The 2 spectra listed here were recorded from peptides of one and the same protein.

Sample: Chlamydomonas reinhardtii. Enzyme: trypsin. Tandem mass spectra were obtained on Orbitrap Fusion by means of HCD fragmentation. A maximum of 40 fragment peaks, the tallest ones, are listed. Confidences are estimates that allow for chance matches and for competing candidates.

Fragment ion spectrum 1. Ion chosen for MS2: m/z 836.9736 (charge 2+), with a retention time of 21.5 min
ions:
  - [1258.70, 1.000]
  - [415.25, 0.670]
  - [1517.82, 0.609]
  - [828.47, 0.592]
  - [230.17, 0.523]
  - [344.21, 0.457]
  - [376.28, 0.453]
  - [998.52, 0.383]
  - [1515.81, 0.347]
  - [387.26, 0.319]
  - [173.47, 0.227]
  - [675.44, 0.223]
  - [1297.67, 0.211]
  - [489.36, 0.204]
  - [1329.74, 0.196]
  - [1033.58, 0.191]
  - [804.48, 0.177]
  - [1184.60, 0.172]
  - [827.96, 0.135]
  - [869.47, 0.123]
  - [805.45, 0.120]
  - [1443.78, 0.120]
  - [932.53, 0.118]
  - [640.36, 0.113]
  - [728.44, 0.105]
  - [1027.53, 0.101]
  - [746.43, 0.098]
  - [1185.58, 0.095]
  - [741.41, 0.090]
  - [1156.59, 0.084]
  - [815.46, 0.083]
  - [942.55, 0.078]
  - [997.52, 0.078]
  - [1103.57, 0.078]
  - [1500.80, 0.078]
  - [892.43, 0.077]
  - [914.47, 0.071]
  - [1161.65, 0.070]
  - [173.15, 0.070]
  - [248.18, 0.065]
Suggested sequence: (tmt)-NAPQTQEWLK(tmt)
P(correct): 99%
Ion assignments: 376.28 [y1+], 489.36 [y2+], 675.44 [y3+], 804.48 [y4+], 932.53 [y5+], 1033.58 [y6+], 1161.65 [y7+], 1258.70 [y8+], 1329.74 [y9+], 344.21 [b1+], 415.25 [b2+], 640.36 [b4+], 741.41 [b5+], 869.47 [b6+], 998.52 [b7+], 1184.60 [b8+], 1297.67 [b9+], 387.26 [a2+], 1156.59 [a8+], 827.96 [parent-H2O++], 828.47 [parent-NH3++], 230.17 [tag ion]

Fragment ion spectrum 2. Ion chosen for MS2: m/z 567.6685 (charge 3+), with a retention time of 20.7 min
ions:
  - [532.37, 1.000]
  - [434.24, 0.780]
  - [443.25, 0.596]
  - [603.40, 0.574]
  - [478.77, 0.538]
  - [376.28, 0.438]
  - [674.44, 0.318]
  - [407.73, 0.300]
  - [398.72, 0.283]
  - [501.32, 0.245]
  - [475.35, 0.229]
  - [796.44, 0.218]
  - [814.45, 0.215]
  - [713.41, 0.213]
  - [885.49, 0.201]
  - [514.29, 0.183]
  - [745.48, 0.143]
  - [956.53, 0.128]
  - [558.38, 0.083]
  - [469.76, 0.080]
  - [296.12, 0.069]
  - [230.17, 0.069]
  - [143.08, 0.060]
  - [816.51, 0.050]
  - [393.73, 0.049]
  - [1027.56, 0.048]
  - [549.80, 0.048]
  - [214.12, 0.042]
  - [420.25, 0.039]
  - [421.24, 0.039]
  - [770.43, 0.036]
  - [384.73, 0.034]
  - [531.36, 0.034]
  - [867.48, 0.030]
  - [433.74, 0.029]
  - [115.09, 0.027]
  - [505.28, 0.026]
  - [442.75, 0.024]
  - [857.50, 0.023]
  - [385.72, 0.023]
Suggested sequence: (tmt)-LSAPDTAAAAAGVK(tmt)
P(correct): 99%
Ion assignments: 376.28 [y1+], 475.35 [y2+], 532.37 [y3+], 603.40 [y4+], 674.44 [y5+], 745.48 [y6+], 816.51 [y7+], 501.32 [b3+], 713.41 [b5+], 814.45 [b6+], 885.49 [b7+], 956.53 [b8+], 1027.56 [b9+], 796.44 [b6-H2O+], 867.48 [b7-H2O+], 857.50 [a7+], 115.09 [AA-CO internal], 143.08 [AA internal], 214.12 [AAA internal], 230.17 [tag ion]

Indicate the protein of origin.
SAM domain-containing protein (CHLRE_16g687966v5, A0A2K3CW66).

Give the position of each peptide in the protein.
LSAPDTAAAAAGVK (245-258), NAPQTQEWLK (1272-1281).

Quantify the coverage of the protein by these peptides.
Covered: 24 of 1307 residues = 2%.